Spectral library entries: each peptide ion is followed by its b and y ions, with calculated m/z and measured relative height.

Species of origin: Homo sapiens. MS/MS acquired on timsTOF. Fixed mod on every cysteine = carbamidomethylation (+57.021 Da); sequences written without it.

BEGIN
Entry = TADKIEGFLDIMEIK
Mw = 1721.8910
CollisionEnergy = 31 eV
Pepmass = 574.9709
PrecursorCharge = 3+
#Ion m/z	abundance (%)	Annotation
260.197	45	y2
389.239	57	y3
416.214	43	b4
431.241	79	y7++
488.261	22	b9++
520.280	60	y4
529.298	25	b5
545.774	44	b10++
602.316	21	b11++
633.364	82	y5
658.341	47	b6
715.362	55	b7
748.391	100	y6
775.910	64	y13++
811.429	51	y14++
861.475	72	y7
862.430	58	b8
975.515	41	b9
1008.543	36	y8
1065.565	94	y9
1090.542	31	b10
1194.608	64	y10
1203.626	45	b11
1307.692	37	y11
END

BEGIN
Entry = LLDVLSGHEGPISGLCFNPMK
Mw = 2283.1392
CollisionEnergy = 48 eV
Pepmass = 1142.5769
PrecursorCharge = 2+
#Ion m/z	abundance (%)	Annotation
342.202	100	b3
375.206	79	y3
489.249	93	y4
796.348	99	y6
964.510	44	b9
966.454	72	y8
1053.486	83	y9
1320.644	79	y12
END

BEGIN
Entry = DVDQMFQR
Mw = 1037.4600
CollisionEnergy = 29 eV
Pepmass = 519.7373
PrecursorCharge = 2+
#Ion m/z	abundance (%)	Annotation
215.103	25	b2
303.178	49	y2
330.130	34	b3
450.246	39	y3
458.188	14	b4
581.286	20	y4
589.229	10	b5
709.345	19	y5
824.372	100	y6
END

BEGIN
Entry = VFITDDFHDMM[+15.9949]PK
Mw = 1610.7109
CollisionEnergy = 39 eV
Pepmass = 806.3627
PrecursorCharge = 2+
#Ion m/z	abundance (%)	Annotation
244.166	66	y2
247.144	44	b2
360.228	71	b3
391.201	56	y3
461.276	47	b4
522.241	44	y4
576.303	76	b5
637.268	67	y5
774.327	54	y6
838.398	54	b7
975.457	100	b8
1036.423	36	y8
1090.484	55	b9
1151.450	20	y9
1252.497	39	y10
1365.581	33	y11
END

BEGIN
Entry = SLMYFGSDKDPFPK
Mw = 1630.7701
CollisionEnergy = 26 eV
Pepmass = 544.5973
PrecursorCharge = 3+
#Ion m/z	abundance (%)	Annotation
244.166	23	y2
332.164	60	b3
391.234	37	y3
488.287	94	y4
569.282	89	y10++
650.814	100	y11++
716.334	77	y12++
731.409	25	y6
846.436	43	y7
933.468	69	y8
990.489	27	y9
1137.557	30	y10
END

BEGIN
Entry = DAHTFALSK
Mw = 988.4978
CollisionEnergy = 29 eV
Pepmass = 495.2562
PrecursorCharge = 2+
#Ion m/z	abundance (%)	Annotation
234.145	73	y2
324.130	76	b3
347.229	83	y3
418.266	100	y4
425.178	45	b4
565.334	99	y5
572.246	69	b5
643.283	29	b6
666.382	46	y6
756.367	81	b7
803.441	88	y7
843.400	55	b8
END

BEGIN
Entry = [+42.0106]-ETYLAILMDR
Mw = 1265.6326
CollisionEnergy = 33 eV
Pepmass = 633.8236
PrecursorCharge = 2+
#Ion m/z	abundance (%)	Annotation
290.146	31	y2
421.186	75	y3
436.171	31	b3
534.270	51	y4
549.255	66	b4
620.293	40	b5
647.354	100	y5
718.392	67	y6
733.377	51	b6
831.476	69	y7
846.461	51	b7
994.539	47	y8
1095.587	34	y9
END